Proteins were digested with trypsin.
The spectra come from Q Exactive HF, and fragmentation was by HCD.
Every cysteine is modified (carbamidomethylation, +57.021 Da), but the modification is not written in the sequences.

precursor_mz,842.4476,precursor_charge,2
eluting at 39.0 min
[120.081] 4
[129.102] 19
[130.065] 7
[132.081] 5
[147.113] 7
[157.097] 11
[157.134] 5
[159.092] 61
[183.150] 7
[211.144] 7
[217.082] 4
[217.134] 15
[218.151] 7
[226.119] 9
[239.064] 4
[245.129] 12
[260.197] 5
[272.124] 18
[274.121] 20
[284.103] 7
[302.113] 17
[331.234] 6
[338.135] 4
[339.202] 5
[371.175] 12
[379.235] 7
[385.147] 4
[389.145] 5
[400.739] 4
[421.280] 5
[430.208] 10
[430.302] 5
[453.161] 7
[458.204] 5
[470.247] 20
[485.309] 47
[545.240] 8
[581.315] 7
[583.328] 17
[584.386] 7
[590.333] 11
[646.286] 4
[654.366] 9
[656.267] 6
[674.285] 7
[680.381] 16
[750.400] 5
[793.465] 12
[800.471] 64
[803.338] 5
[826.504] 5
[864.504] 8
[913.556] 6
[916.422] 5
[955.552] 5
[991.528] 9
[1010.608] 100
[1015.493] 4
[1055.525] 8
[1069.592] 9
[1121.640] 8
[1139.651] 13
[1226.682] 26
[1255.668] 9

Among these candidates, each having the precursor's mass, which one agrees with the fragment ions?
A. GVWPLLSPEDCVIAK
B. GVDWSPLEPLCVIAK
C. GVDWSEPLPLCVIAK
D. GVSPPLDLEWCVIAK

Best fit: C
Matched ions (b and y): 6 for A, 13 for B, 16 for C and 6 for D.

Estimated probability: 90%
Explained peaks: 147.113 (y1); 218.151 (y2); 331.234 (y3); 430.302 (y4); 590.333 (y5); 800.471 (y7); 400.739 (y7^2); 913.556 (y8); 1010.608 (y9); 1139.651 (y10); 1226.682 (y11); 157.097 (b2); 272.124 (b3); 458.204 (b4); 545.240 (b5); 674.285 (b6); 1121.640 (y10-H2O); 656.267 (b6-H2O); 129.102 (a2); 430.208 (a4); 646.286 (a6); 183.150 (int(PL-CO)); 211.144 (int(PL)); 217.082 (int(SE)); 274.121 (int(WS)); 302.113 (int(DW)); 371.175 (int(PLC)); 389.145 (int(DWS)); 421.280 (int(PLPL)); 470.247 (int(PLCV)); 581.315 (int(PLPLC)); 583.328 (int(PLCVI)); 654.366 (int(PLCVIA)); 680.381 (int(PLPLCV)); 159.092 (imm(W))